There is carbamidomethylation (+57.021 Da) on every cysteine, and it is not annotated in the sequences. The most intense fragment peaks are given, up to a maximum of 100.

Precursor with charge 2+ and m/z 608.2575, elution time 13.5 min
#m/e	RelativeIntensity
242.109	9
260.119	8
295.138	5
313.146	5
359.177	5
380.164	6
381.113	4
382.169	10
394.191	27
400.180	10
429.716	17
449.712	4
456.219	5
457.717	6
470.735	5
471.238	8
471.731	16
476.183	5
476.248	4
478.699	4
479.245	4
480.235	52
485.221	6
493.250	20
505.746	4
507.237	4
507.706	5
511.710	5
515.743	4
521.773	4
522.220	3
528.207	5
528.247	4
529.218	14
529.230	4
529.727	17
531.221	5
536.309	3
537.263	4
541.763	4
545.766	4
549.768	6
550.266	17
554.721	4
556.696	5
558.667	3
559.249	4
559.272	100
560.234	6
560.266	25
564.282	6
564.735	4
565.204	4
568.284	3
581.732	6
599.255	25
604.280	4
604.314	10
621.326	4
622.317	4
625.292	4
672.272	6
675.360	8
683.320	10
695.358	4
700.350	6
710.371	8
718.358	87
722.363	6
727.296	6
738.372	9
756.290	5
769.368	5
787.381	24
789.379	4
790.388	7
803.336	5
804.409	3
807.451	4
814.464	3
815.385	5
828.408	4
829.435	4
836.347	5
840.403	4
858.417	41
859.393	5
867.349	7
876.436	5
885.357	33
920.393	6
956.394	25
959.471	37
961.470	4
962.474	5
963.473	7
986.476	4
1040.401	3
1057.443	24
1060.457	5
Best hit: SATAS[Phospho]PQLSHH (99%)
Modifications: phosphorylation on S5; Elemental formula: C47H75N16O20P; Mass error: -6.3 ppm; Intensity explained: 60%; Bonds covered: 8 of 10; From protein: Isoform 3 of Sorbin and SH3 domain-containing protein 1 (SORBS1, Q9BX66-3); Position in protein: 800-810; Protein's organism: Homo sapiens; Neutral mass: 1214.500 Da; Termini: one end was not made by the enzyme; Stretches of unproven order: P6-Q7, S9-H10
Peaks accounted for: [(242.109, "b3-H2O+"), (260.119, "b3+"), (313.146, "b4-H2O+"), (380.164, "y3+"), (394.191, "y7-H3PO4++"), (400.180, "b5-H3PO4+"), (429.716, "y8-H3PO4++"), (478.699, "y8++"), (480.235, "y9-H3PO4++"), (493.250, "y4+"), (522.220, "b10-NH3++"), (529.230, "y9++"), (559.272, "prec-H3PO4++"), (564.735, "y10++"), (599.255, "prec-H2O++"), (604.280, "y5-NH3+"), (625.292, "b7-H3PO4+"), (700.350, "y6-H2O+"), (718.358, "y6+"), (738.372, "b8-H3PO4+"), (787.381, "y7-H3PO4+"), (836.347, "b8+"), (858.417, "y8-H3PO4+"), (867.349, "y7-H2O+"), (885.357, "y7+"), (956.394, "y8+"), (959.471, "y9-H3PO4+"), (962.474, "b10-H3PO4+"), (1040.401, "y9-NH3+"), (1057.443, "y9+"), (1060.457, "b10+")]

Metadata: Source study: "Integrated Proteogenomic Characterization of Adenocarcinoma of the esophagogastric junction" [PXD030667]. Sample: Homo sapiens. The protein sample was treated with trypsin for digestion. MS used: autoflex.